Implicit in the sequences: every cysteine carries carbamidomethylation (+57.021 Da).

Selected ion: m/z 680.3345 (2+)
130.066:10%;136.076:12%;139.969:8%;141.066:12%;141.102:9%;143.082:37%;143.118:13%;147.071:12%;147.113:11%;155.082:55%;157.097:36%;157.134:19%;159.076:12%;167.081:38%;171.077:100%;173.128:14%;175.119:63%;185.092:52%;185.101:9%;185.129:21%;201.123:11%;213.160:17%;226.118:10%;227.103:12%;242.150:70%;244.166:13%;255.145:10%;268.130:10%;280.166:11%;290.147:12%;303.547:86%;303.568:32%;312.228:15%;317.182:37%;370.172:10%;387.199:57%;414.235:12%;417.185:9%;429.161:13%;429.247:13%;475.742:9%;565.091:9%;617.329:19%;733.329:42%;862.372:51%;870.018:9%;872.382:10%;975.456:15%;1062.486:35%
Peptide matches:
1. LSPSLESCVPDR (prob. 99%)
Formula: C56H94N16O21S
Explained intensity: 27%
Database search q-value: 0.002
Protein: Prothrombin (F2, F7BFJ1)
Protein's organism: Equus caballus
Termini: one end was not made by the enzyme
Peak assignments:
- 173.128: a2
- 175.119: y1
- 201.123: b2
- 280.166: b3-18
- 290.147: y2
- 370.172: y3-17
- 387.199: y3
- 733.329: y6
- 862.372: y7
- 975.456: y8
- 1062.486: y9

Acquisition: The sample was taken from Equus caballus. Conditions of this sample: material: dentin. The sample was digested using trypsin. What were the spectra measured on? Q Exactive HF.